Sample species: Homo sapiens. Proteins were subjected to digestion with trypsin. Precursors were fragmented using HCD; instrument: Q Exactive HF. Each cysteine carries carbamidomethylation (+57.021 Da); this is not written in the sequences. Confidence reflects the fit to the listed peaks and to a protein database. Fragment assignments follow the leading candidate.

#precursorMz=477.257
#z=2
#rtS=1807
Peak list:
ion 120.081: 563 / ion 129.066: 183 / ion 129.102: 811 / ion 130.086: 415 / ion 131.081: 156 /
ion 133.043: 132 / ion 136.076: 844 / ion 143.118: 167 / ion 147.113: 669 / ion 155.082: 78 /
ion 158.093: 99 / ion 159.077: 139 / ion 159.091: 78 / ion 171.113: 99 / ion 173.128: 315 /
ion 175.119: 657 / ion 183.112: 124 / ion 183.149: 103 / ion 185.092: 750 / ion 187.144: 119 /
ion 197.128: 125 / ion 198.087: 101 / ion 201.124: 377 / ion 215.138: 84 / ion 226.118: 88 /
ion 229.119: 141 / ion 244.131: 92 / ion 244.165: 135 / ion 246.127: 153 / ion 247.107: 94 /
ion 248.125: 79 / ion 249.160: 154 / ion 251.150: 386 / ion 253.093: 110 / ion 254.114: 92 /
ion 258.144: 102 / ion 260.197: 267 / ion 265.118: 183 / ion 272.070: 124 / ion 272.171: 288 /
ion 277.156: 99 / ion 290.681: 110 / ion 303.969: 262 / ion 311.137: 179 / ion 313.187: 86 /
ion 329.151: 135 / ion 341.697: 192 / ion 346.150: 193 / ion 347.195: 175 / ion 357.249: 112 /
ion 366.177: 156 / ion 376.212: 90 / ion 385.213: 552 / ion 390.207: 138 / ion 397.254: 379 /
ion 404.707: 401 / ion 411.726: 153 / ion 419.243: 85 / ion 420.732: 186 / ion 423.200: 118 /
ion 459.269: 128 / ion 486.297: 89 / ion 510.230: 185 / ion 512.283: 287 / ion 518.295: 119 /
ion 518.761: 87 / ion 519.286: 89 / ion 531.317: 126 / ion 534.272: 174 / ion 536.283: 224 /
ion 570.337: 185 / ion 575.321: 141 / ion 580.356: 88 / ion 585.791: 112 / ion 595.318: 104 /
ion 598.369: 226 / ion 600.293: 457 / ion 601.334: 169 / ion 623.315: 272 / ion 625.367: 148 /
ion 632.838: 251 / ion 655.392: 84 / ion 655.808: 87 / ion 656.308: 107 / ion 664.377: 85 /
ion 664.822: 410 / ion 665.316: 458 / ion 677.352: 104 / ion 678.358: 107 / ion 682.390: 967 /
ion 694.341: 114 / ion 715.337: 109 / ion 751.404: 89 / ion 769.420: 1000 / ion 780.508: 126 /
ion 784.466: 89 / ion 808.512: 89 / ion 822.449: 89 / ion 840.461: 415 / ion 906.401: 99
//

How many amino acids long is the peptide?
The peptide has 9 residues.

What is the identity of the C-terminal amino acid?
Lysine, K.

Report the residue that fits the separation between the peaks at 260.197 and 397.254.
The residue matching the gap of 137.057 is histidine (H), residue mass 137.059.

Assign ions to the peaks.
129.102 → y1-H2O
130.086 → y1-NH3
147.113 → y1
185.092 → b2
244.131 → a3
254.114 → b3-H2O
258.144 → int(SGL)
260.197 → y2
311.137 → b4-H2O
313.187 → y5++
341.697 → y6++
366.177 → int(LDH)
376.212 → y7-H2O++
385.213 → y7++
397.254 → y3
411.726 → y8-H2O++
420.732 → y8++
423.200 → int(GLDH)
512.283 → y4
625.367 → y5
664.377 → y6-H2O
682.390 → y6
751.404 → y7-H2O
769.420 → y7
822.449 → y8-H2O
840.461 → y8

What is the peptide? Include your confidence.
1) [Acetyl]-AASGLDHLK	0.99

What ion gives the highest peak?
The peak at m/z 769.420 is the ion y7, which here means the last 7 residues (SGLDHLK), charge 1+.